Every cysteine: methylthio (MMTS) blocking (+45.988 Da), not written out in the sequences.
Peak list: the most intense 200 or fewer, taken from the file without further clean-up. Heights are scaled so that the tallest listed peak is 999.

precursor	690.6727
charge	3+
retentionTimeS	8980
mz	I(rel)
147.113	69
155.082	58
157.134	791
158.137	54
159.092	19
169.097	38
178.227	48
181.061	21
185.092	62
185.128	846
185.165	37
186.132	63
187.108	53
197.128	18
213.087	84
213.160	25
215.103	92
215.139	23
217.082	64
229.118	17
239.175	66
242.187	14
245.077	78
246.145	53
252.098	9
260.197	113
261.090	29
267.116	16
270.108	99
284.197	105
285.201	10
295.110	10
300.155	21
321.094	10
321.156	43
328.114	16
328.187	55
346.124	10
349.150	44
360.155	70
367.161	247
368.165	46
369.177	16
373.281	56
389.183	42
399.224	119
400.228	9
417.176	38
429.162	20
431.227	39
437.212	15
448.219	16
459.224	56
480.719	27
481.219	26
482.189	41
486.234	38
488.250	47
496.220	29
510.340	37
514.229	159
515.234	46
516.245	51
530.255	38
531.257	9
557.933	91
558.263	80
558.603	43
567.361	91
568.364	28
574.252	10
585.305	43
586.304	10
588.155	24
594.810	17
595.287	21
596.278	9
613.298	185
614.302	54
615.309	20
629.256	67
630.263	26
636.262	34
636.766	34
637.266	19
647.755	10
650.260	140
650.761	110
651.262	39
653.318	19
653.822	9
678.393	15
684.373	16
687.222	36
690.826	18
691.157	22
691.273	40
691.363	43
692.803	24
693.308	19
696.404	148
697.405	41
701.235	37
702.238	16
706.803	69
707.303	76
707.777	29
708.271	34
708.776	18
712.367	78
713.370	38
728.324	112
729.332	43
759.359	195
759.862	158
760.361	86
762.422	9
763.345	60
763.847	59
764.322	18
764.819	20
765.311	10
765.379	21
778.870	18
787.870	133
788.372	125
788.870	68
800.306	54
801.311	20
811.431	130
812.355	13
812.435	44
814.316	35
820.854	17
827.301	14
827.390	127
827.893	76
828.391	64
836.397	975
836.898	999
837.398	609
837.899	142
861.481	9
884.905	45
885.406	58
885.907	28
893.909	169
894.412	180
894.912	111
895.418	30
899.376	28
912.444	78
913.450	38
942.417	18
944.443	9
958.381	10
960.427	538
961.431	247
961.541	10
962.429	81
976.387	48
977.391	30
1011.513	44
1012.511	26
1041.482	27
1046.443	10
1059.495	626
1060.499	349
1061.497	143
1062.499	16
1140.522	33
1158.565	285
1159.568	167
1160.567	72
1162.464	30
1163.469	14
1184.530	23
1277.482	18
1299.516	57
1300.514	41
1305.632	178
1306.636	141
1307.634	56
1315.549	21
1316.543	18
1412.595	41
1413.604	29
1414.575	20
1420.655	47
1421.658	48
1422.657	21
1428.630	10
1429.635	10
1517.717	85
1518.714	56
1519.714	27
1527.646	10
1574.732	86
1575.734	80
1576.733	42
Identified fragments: 147.11 -> y1, 260.20 -> y2, 373.28 -> y3, 510.34 -> y4, 567.36 -> y5, 696.40 -> y6, 811.43 -> y7, 960.43 -> y8, 480.72 -> y8++, 1059.50 -> y9, 530.26 -> y9++, 1158.57 -> y10, 1305.63 -> y11, 653.32 -> y11++, 1420.66 -> y12, 1517.72 -> y13, 759.36 -> y13++, 1574.73 -> y14, 787.87 -> y14++, 836.40 -> y15++, 893.91 -> y16++, 596.28 -> y16+++, 185.13 -> b2, 284.20 -> b3, 399.22 -> b4, 765.38 -> b8, 912.44 -> b9, 1011.51 -> b10, 242.19 -> y2-H2O, 678.39 -> y6-H2O, 942.42 -> y8-H2O, 1041.48 -> y9-H2O, 778.87 -> y14-H2O++, 827.39 -> y15-H2O++, 884.91 -> y16-H2O++, 157.13 -> a2, 155.08 -> PG internal, 185.09 -> DP-CO internal, 185.17 -> LV-CO internal, 187.11 -> VD-CO internal, 213.09 -> DP internal, 213.16 -> LV internal, 215.10 -> VD internal, 217.08 -> DE-CO internal, 245.08 -> DE internal, 270.11 -> DPG internal, 328.19 -> LVD internal, 360.16 -> PDF internal, 367.16 -> DPGP internal, 369.18 -> VDPG internal, 417.18 -> GPDF internal, 437.21 -> EGHI internal, 459.22 -> PDFV internal, 514.23 -> PGPDF internal, 613.30 -> PGPDFV internal, 158.14 -> a2 13C, 186.13 -> b2 13C, 285.20 -> b3 13C, 368.17 -> DPGP internal 13C, 400.23 -> b4 13C, 481.22 -> y8++ 13C, 515.23 -> PGPDF internal 13C, 568.36 -> y5 13C, 614.30 -> PGPDFV internal 13C, 615.31 -> PGPDFV internal 13C2, 653.82 -> y11++ 13C, 697.41 -> y6 13C, 759.86 -> y13++ 13C, 760.36 -> y13++ 13C2, 788.37 -> y14++ 13C, 788.87 -> y14++ 13C2, 812.44 -> y7 13C, 827.89 -> y15-H2O++ 13C, 828.39 -> y15-H2O++ 13C2, 836.90 -> y15++ 13C, 837.40 -> y15++ 13C2, 837.90 -> y15++ 13C3, 885.41 -> y16-H2O++ 13C, 885.91 -> y16-H2O++ 13C2, 894.41 -> y16++ 13C, 894.91 -> y16++ 13C2, 895.42 -> y16++ 13C3, 913.45 -> b9 13C, 961.43 -> y8 13C, 962.43 -> y8 13C2, 1012.51 -> b10 13C, 1060.50 -> y9 13C, 1061.50 -> y9 13C2, 1062.50 -> y9 13C3, 1159.57 -> y10 13C, 1160.57 -> y10 13C2, 1306.64 -> y11 13C, 1307.63 -> y11 13C2, 1421.66 -> y12 13C, 1422.66 -> y12 13C2, 1518.71 -> y13 13C, 1519.71 -> y13 13C2, 1575.73 -> y14 13C, 1576.73 -> y14 13C2
Putative peptide: ALVDPGPDFVVCDEGHILK
Estimated confidence: 0.99
Chemical formula: C92H144N22O28S2
Error: +0.0 ppm
Matched intensity: 79%
Bond coverage: 17 of 18
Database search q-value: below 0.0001
Species: Mus musculus
Order taken from the database: A1-L2

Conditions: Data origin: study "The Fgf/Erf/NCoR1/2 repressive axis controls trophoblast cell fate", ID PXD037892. This one is from Mus musculus. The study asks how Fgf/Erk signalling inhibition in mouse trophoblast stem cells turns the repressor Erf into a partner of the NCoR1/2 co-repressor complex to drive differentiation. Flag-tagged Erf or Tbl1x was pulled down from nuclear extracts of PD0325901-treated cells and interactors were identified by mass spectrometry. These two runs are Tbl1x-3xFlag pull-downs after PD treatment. Sample conditions: strain: TSGFP trophoblast stem cell line; material: trophoblast stem cells; genotype: Tbl1x-3xFlag overexpression; treatment: PD0325901; dose: 3 µM; extract: anti-FLAG co-immunoprecipitation of nuclear extract, on-bead digest; method: Orbitrap Fusion Lumos. Protease used: trypsin. The peptide ions were fragmented by HCD.